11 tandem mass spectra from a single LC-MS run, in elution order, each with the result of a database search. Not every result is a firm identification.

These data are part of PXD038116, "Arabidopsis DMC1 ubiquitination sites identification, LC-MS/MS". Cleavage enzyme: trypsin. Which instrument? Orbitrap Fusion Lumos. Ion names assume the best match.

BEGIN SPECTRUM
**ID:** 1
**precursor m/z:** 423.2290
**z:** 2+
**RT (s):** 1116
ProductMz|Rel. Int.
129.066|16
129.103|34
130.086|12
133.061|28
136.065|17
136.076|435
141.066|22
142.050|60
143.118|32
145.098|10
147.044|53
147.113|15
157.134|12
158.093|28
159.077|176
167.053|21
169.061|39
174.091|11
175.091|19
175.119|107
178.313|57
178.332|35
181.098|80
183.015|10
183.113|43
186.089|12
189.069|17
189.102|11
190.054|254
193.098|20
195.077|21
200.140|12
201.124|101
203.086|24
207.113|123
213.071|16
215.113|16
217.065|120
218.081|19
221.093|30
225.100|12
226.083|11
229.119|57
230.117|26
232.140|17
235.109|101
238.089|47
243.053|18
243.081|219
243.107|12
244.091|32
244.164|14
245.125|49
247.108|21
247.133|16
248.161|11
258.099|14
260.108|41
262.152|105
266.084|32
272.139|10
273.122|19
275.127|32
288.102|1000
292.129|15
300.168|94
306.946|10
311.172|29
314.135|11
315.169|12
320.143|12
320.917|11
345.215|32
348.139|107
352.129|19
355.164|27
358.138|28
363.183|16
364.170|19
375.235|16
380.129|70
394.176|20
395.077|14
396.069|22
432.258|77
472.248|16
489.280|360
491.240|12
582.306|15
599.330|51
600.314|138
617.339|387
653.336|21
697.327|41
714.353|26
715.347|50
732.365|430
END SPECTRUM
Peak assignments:
y(1) +R	175.119
y(2) +S	262.152
y(3) +L	375.235
y(4) +G	432.258
y(5) +G	489.280
y(6) +Q	617.339
y(7) +D	732.365
b(2) +ID	229.119
y(1)-NH3	158.093
y(2)-NH3	245.125
y(5)-NH3	472.248
y(6)-H2O	599.330
y(6)-NH3	600.314
y(6)-H2O++	300.168
y(7)-H2O	714.353
a(2)	201.124
int QGG	243.107
int GGLS	315.169
int DQGG	358.138
ID: IDQGGLSR
Certainty: confident, 99%
Other contenders: none found
Formula: C34H60N12O13; Error: +3.7 ppm; Explained intensity: 33%; Neutral mass: 844.443 Da

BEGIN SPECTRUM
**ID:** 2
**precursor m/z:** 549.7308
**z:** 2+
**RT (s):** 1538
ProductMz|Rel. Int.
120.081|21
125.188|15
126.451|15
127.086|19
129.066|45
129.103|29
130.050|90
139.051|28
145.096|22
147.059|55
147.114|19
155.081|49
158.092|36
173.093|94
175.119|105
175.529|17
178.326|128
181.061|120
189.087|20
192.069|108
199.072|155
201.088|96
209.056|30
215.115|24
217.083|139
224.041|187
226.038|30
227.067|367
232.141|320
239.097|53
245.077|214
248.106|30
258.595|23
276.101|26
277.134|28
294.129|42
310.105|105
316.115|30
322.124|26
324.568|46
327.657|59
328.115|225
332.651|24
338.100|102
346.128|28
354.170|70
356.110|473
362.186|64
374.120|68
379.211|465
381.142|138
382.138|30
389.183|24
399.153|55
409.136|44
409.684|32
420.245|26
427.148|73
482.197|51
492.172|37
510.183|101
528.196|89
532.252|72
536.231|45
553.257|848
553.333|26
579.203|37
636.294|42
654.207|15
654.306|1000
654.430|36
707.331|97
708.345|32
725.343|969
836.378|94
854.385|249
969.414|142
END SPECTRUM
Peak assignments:
y(1) +R	175.119
y(2) +G	232.141
y(3) +F	379.211
y(4) +C[Propionamide]	553.257
y(4)++	277.134
y(5) +T	654.306
y(5)++	327.657
y(6) +A	725.343
y(7) +E	854.385
y(8) +N[Deamidated]	969.414
b(2) +EN[Deamidated]	245.077
b(3) +E	374.120
y(1)-NH3	158.092
y(2)-NH3	215.115
y(3)-NH3	362.186
y(4)-NH3	536.231
y(5)-H2O	636.294
y(6)-H2O	707.331
y(6)-H2O++	354.170
y(7)-H2O	836.378
b(2)-H2O	227.067
b(3)-H2O	356.110
b(4)-H2O	427.148
b(5)-H2O	528.196
a(2)	217.083
a(3)	346.128
int AT-CO	145.096
int AT-H2O	155.081
int AT	173.093
int EA	201.088
int TC[Propionamide]-CO	248.106
int TC[Propionamide]	276.101
int C[Propionamide]F-CO	294.129
int N[Deamidated]EA	316.115
int C[Propionamide]F	322.124
F immonium	120.081
ID: EN[Deamidated]EATC[Propionamide]FGR
Certainty: confident, 99%
Other contenders: none found
Formula: C44H67N13O18S; Error: +2.1 ppm; Explained intensity: 73%; Neutral mass: 1097.447 Da

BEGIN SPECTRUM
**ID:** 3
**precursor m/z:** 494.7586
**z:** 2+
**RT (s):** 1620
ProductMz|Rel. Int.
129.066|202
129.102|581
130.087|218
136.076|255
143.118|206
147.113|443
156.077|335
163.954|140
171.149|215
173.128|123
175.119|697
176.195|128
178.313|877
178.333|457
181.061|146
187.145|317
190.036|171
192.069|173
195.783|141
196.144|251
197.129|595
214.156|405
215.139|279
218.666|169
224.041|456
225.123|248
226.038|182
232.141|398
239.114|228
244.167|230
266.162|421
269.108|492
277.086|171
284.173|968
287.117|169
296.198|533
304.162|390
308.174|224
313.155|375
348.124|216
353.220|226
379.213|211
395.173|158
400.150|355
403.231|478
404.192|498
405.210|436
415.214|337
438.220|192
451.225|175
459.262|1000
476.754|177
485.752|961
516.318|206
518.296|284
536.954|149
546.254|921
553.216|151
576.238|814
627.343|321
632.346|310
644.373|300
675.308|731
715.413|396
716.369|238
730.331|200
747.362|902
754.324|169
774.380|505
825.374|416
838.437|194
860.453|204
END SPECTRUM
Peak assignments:
y(1) +R	175.119
y(2) +E	304.162
y(3) +T	405.210
y(4) +L	518.296
y(5) +N	632.346
y(6) +D	747.362
y(7) +L	860.453
y(6)-NH3	730.331
b(2)-NH3	225.123
a(2)	214.156
precursor-H2O++	485.752
ID: QLDNLTER
Certainty: confident, 99%
Other contenders: none found
Formula: C40H69N13O16; Error: +4.2 ppm; Explained intensity: 19%; Neutral mass: 987.503 Da

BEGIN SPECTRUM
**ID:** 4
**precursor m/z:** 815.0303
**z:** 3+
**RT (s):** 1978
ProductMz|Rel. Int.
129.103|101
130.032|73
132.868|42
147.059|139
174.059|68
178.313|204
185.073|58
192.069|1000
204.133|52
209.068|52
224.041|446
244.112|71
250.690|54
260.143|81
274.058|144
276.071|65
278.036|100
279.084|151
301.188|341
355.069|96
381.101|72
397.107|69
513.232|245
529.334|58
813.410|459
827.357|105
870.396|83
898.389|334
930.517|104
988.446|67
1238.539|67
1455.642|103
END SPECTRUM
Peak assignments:
y(2) +GK	204.133
y(3) +P	301.188
y(8)	813.410
b(6)	827.357
b(7) +A	898.389
b(12)	1455.642
y(1)-H2O	129.103
a(1)	147.059
a(2)	260.143
a(7)	870.396
int PAQTD	513.232
ID: C[Propionamide]LLC[Propionamide]HDAPC[Propionamide]SQAC[Propionamide]PAQTDPGK selected as M+1
Certainty: probable, 90%
Other contenders: none found
Formula: C99H160N30O34S4; Explained intensity: 40%; Neutral mass: 2442.069 Da (M+1 peak)

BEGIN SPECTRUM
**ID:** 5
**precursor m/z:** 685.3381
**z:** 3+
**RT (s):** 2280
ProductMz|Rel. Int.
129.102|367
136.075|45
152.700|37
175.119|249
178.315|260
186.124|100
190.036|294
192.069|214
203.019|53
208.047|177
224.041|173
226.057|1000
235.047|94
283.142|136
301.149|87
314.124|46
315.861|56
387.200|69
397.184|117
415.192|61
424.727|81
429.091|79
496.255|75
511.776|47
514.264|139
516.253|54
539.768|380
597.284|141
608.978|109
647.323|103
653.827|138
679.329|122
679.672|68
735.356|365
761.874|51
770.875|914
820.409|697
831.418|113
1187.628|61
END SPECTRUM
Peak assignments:
y(1) +R	175.119
y(3) +PD	387.200
y(7)++	424.727
y(9)++ +TE	539.768
y(10)++ +D	597.284
y(11)++ +I	653.827
y(12)++ +Y	735.356
y(13)++ +A	770.875
y(14)++ +V	820.409
y(16)+++ +GK	608.978
y(17)+++ +N[Deamidated]	647.323
b(5)	415.192
b(6) +V	514.264
y(7)-NH3	831.418
y(13)-H2O++	761.874
b(5)-H2O	397.184
b(6)-H2O	496.255
precursor-H2O+++	679.329
int GK	186.124
int N[Deamidated]GK	301.149
Y immonium	136.075
ID: GGN[Deamidated]GKVAYIDTEGTFRPDR
Certainty: probable, 90%
Other contenders: none found
Formula: C88H136N26O31; Error: +2.9 ppm; Explained intensity: 56%; Neutral mass: 2052.992 Da

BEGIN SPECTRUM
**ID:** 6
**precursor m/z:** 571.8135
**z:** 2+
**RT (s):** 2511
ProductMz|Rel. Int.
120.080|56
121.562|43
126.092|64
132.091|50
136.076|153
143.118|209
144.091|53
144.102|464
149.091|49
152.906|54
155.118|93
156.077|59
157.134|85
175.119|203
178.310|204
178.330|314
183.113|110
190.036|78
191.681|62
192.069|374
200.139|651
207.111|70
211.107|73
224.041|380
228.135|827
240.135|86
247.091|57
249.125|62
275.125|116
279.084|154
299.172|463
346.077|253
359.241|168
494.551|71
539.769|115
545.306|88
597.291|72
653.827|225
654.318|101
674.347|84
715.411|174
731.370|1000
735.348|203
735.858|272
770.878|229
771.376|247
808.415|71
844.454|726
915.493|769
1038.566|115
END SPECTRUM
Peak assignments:
y(1) +R	175.119
y(3) +AI	359.241
y(5) +AD	545.306
y(6) +E	674.347
y(7) +G	731.370
y(8) +I	844.454
y(9) +A	915.493
b(2) +NL	228.135
b(3) +A	299.172
b(2)-NH3	211.107
a(2)	200.139
ID: NLAIGEADAIR
Certainty: confident, 99%
Other contenders: none found
Formula: C48H83N15O17; Error: +2.9 ppm; Explained intensity: 47%; Neutral mass: 1141.612 Da

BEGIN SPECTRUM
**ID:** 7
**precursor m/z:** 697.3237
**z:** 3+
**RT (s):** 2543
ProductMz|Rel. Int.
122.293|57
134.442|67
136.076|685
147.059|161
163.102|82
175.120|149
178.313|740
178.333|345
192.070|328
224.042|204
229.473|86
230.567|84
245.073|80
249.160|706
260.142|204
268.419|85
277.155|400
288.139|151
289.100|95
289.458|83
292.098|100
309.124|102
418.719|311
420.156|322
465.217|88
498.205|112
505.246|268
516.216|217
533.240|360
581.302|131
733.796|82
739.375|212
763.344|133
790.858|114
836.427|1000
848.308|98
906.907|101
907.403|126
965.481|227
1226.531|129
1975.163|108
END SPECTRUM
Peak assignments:
y(1) +R	175.120
y(4) +YKD	581.302
y(6) +GT	739.375
y(7) +P	836.427
y(7)++	418.719
y(8) +E	965.481
y(13)++	763.344
y(15)++ +LC[Propionamide]	906.907
b(2) +YL	277.155
a(2)	249.160
int LC[Propionamide]-CO	260.142
int LC[Propionamide]	288.139
Y immonium	136.076
y(15)++ 13C	907.403
ID: YLLC[Propionamide]NADEMEPGTYKDR selected as M+1
Certainty: probable, 90%
Other contenders: none found
Formula: C89H137N23O31S2; Explained intensity: 50%; Neutral mass: 2088.949 Da (M+1 peak)

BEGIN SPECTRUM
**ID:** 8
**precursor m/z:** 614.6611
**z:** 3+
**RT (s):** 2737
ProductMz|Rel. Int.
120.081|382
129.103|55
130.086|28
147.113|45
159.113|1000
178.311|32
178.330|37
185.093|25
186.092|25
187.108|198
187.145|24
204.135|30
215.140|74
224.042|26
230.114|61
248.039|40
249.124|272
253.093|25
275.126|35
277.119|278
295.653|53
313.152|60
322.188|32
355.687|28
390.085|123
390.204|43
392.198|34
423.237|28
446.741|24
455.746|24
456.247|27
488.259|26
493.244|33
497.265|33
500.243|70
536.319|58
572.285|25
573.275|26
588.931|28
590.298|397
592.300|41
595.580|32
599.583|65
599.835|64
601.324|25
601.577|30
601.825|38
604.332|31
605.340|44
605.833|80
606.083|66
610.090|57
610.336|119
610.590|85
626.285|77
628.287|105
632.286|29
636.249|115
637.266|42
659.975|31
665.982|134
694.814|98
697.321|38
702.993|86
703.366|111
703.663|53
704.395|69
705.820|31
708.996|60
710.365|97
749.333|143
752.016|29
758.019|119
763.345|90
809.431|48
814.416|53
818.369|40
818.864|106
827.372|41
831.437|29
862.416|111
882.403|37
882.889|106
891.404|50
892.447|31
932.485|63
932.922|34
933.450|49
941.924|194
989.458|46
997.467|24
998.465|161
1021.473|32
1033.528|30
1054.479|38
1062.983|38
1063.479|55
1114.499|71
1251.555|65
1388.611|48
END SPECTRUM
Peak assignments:
y(1) +K	147.113
y(3) +NM	392.198
y(4) +T	493.244
y(5) +P	590.298
y(5)++	295.653
y(7) +QL	831.437
y(8) +T	932.485
y(9) +T	1033.528
b(3) +LAH	322.188
b(4) +T	423.237
b(5) +L	536.319
b(6) +C[Propionamide]	710.365
b(6)++	355.687
b(7) +V	809.431
b(8)++ +T	455.746
y(1)-H2O	129.103
y(1)-NH3	130.086
y(5)-H2O	572.285
y(5)-NH3	573.275
y(7)-NH3	814.416
b(8)-H2O++	446.741
b(9)-H2O++	497.265
b(8)++ 13C	456.247
ID: LAHTLC[Propionamide]VTTQLPTNMK
Certainty: confident, 99%
Other contenders: none found
Formula: C79H136N22O24S2; Error: +4.1 ppm; Explained intensity: 16%; Neutral mass: 1840.961 Da

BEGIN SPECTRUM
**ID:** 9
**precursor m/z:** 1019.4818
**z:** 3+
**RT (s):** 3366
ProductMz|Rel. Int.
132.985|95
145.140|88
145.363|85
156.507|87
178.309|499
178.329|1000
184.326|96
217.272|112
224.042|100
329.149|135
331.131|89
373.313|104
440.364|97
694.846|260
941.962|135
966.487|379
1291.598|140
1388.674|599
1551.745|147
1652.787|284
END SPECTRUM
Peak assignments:
y(8)	966.487
y(12)	1388.674
y(12)++	694.846
y(13) +Y	1551.745
y(14) +T	1652.787
y(16)++ +MV	941.962
b(3) +AEQ	329.149
y(22)-NH3++	1291.598
ID: AEQAGDNLSC[Propionamide]IMVTYPSTHGVYEETIR selected as M+1
Certainty: possible, 60%
Other contenders: none of these (possible, 40%)
Neutral mass: 3055.424 Da (M+1 peak)

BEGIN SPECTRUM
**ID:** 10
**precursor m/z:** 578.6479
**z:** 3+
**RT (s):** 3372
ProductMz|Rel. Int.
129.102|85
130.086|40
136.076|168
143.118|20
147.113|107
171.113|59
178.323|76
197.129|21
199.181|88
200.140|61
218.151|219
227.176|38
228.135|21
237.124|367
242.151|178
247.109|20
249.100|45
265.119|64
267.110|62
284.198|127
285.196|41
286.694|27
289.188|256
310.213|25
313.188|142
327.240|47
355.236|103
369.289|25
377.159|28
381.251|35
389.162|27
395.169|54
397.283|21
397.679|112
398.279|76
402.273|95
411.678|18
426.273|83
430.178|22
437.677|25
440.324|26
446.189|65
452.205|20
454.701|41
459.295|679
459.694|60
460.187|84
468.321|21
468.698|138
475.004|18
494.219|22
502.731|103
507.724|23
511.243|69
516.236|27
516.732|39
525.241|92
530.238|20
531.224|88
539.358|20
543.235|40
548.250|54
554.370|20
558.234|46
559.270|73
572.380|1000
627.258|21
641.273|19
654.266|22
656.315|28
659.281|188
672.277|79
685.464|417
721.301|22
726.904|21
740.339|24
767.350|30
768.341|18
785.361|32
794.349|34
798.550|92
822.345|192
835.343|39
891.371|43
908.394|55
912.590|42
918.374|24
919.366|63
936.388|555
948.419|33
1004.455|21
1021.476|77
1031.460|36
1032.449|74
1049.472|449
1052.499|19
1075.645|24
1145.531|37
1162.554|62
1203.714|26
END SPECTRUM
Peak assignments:
y(1) +K	147.113
y(2) +A	218.151
y(3) +A	289.188
y(4) +L	402.273
y(5) +G	459.295
y(6) +L	572.380
y(6)++	286.694
y(7) +L	685.464
y(8) +L	798.550
y(9) +N	912.590
y(11) +QY	1203.714
b(2) +TY	265.119
b(4) +EH	531.224
b(5) +Q	659.281
b(6) +Y	822.345
b(6)++	411.678
b(7) +N	936.388
b(7)++	468.698
b(8) +L	1049.472
b(8)++	525.241
b(9) +L	1162.554
y(1)-H2O	129.102
y(1)-NH3	130.086
y(2)-H2O	200.140
y(13)-NH3++	726.904
b(2)-H2O	247.109
b(5)-H2O	641.273
b(7)-H2O	918.374
b(7)-NH3	919.366
b(7)-H2O++	459.694
b(7)-NH3++	460.187
b(8)-H2O	1031.460
b(8)-NH3	1032.449
b(8)-H2O++	516.236
b(8)-NH3++	516.732
b(9)-NH3	1145.531
a(2)	237.124
a(6)	794.349
a(7)	908.394
a(8)	1021.476
int LG-CO	143.118
int LG	171.113
int LL-CO	199.181
int LL	227.176
int NL	228.135
int GLA	242.151
int EH-H2O	249.100
int EH	267.110
int LLG	284.198
int GLAA	313.188
int LGLA	355.236
int EHQ-H2O	377.159
int EHQ	395.169
int LLLG	397.283
int YEH	430.178
int HQYN	543.235
int YEHQ	558.234
Y immonium	136.076
ID: TYEHQYNLLLGLAAK
Certainty: confident, 99%
Other contenders: none found
Formula: C80H124N20O23; Error: +4.1 ppm; Explained intensity: 82%; Neutral mass: 1732.922 Da

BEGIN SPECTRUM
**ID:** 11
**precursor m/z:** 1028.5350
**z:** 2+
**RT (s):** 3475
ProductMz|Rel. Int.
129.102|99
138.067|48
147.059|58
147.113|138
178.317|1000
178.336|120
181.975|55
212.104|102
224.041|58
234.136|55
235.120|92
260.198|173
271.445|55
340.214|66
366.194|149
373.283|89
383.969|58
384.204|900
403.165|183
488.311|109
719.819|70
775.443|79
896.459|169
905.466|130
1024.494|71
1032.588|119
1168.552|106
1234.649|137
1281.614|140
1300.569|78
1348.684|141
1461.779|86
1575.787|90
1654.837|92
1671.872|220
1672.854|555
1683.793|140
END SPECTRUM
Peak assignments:
y(1) +K	147.113
y(2) +L	260.198
y(3) +I	373.283
y(4) +D	488.311
y(6) +C[Propionamide]L	775.443
y(9) +GSI	1032.588
y(11) +SN[Deamidated]	1234.649
y(12) +N	1348.684
y(13) +I	1461.779
y(14) +N	1575.787
y(15) +P	1672.854
y(16)++ +H	905.466
b(3) +VFH	384.204
b(9)	1024.494
b(11) +GS	1168.552
b(12) +I	1281.614
b(15) +C[Propionamide]LD	1683.793
y(1)-H2O	129.102
y(15)-H2O	1654.837
y(16)-H2O++	896.459
b(3)-H2O	366.194
b(13)-NH3++	719.819
int PN	212.104
int HP	235.120
int C[Propionamide]LD	403.165
ID: VFHPNINSN[Deamidated]GSIC[Propionamide]LDILK
Certainty: probable, 95%
Other contenders: none found
Formula: C91H146N24O28S; Error: +4.6 ppm; Explained intensity: 69%; Neutral mass: 2055.055 Da